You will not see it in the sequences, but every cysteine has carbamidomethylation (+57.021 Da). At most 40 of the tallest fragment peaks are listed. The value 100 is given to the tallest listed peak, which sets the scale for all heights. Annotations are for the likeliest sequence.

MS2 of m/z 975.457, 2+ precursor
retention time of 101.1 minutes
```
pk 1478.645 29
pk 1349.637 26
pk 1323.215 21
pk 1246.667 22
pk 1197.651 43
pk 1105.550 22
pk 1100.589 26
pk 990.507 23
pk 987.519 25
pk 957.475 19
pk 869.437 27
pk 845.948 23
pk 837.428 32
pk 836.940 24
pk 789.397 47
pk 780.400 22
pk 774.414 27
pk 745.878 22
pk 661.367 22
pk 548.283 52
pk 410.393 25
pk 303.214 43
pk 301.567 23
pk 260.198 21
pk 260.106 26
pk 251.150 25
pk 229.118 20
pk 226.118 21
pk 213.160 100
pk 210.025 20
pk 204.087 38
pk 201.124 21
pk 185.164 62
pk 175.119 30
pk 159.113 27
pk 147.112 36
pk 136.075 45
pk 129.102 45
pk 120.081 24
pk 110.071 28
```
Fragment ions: y1-H2O+ = 129.102, y1+ = 147.112, a2+ = 185.164, b2+ = 213.160, y2+ = 260.198, y5+ = 548.283, y6+ = 661.367, y10+ = 1105.550, y12+ = 1349.637, y13+ = 1478.645
Interpretation: IVVCEDEDTVEICGALK
Estimated confidence: 0.90
Modifications: only the fixed ones | Molecular formula: C81H136N20O31S2 | Matched intensity: 34% | Backbone bonds with an ion: 8 of 16 | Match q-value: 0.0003 | Precursor neutral mass: 1948.899 Da

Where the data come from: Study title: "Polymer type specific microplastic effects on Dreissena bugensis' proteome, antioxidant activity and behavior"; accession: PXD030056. Species: Dreissena rostriformis bugensis. Digestive gland lysed in urea/thiourea/CHAPS buffer, sonicated, reduced, alkylated and trypsin-digested in solution; nano-LC on PepMap C18 (50 cm) with 170 min gradient; Q Exactive HF-X data-dependent acquisition, top 15. Sample details: material: digestive gland. Digest: trypsin. The experiment used Q Exactive HF-X as its mass spectrometer.